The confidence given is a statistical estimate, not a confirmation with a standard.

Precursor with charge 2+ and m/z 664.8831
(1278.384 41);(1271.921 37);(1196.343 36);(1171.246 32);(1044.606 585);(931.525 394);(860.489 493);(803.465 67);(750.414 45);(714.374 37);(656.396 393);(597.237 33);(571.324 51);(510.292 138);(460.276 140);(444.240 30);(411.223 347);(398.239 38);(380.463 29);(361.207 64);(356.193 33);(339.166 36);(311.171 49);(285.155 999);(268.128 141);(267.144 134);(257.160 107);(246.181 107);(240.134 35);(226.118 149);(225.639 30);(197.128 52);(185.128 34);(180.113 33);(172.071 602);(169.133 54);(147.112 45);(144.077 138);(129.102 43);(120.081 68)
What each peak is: {"y1 +K": 147.112, "y2 +V": 246.181, "y3 +D": 361.207, "y4 +V": 460.276, "y6 +PV": 656.396, "y7 +F": 803.465, "y8 +G": 860.489, "y9 +A": 931.525, "y10 +L": 1044.606, "b2 +NG": 172.071, "b3 +I": 285.155, "b4 +L": 398.239, "y1-H2O": 129.102, "b3-H2O": 267.144, "b3-NH3": 268.128, "a2": 144.077, "a3": 257.160, "internal PV-CO": 169.133, "internal LA": 185.128, "internal PV": 197.128, "internal PVVD": 411.223, "internal PVVDV": 510.292, "immonium F": 120.081}
Putative peptide: NGILAGFPVVDVK
P(correct): 99%
PTMs: none | Calculated monoisotopic mass: 1327.7500 Da | Precursor error: +1.2 ppm | Intensity explained: 88% | Cleavages seen: 10 of 12 | Order taken from the database: N1-G2, P8-V9

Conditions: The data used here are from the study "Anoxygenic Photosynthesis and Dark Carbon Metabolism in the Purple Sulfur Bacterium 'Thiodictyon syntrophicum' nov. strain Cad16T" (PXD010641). The material is from Candidatus Thiodictyon syntrophicum str. Cad16. Experimental condition: strain: Cad16T; genome: GCA_002813775.1; material: cells from in situ dialysis bag culture; medium: autotrophic Pfennig's medium II; setting: Lake Cadagno chemocline, in situ. Protease: trypsin. Spectra were recorded on Q Exactive using HCD fragmentation.